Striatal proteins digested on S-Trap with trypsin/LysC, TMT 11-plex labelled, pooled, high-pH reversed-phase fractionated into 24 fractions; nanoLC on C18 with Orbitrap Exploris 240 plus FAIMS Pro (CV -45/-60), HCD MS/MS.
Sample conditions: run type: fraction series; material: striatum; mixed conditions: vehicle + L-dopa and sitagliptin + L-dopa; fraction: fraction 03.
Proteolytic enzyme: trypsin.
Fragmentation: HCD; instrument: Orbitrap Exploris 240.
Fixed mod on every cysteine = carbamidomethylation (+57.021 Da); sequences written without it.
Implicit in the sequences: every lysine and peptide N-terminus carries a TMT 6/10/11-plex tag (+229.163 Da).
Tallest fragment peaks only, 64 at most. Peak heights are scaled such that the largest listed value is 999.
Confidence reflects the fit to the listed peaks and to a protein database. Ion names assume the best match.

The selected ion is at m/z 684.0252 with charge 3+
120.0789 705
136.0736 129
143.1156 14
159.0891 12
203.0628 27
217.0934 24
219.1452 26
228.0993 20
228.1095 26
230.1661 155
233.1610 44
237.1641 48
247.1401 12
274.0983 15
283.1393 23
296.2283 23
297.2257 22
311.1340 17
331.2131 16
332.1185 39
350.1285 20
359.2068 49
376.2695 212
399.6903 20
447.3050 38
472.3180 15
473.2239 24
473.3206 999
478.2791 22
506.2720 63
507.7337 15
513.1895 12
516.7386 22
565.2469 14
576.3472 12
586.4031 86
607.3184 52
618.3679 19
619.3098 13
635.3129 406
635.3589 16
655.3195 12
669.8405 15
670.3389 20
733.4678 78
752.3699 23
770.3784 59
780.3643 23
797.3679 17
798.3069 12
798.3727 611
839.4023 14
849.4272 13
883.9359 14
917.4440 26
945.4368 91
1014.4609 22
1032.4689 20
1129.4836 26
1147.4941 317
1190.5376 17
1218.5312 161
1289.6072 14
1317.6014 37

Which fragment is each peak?
376.2695 [y_1+ +K] | 473.3206 [y_2+ +P] | 237.1641 [y_2++] | 586.4031 [y_3+ +I] | 733.4678 [y_4+ +F] | 359.2068 [b_1+ +E] | 506.2720 [b_2+ +F] | 635.3129 [b_3+ +E] | 798.3727 [b_4+ +Y] | 945.4368 [b_5+ +F] | 1032.4689 [b_6+ +S] | 1147.4941 [b_7+ +D] | 1218.5312 [b_8+ +A] | 1317.6014 [b_9+ +V] | 780.3643 [b_4-H2O+] | 1014.4609 [b_6-H2O+] | 1129.4836 [b_7-H2O+] | 331.2131 [a_1+] | 478.2791 [a_2+] | 607.3184 [a_3+] | 770.3784 [a_4+] | 917.4440 [a_5+] | 1190.5376 [a_8+] | 1289.6072 [a_9+] | 203.0628 [internal SD] | 219.1452 [internal VF-CO] | 247.1401 [internal VF] | 274.0983 [internal SDA] | 283.1393 [internal YF-CO] | 311.1340 [internal YF] | 332.1185 [internal FSD-H2O] | 350.1285 [internal FSD] | 513.1895 [internal YFSD] | 120.0789 [F immonium] | 136.0736 [Y immonium] | 230.1661 [cleaved tag]

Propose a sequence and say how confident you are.
EFEYFSDAVFIPK (prob. 0.99)

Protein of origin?
Immunity-related GTPase family M protein 2 (Irgm2, A0A140LIF8), residues 12 to 24; number of other genes with the same peptide: 1.

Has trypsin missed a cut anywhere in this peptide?
Zero.

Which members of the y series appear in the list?
y1, y2, y3 and y4.

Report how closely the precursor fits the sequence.
That is an error of -15.9 ppm, since the calculated m/z is 684.0361.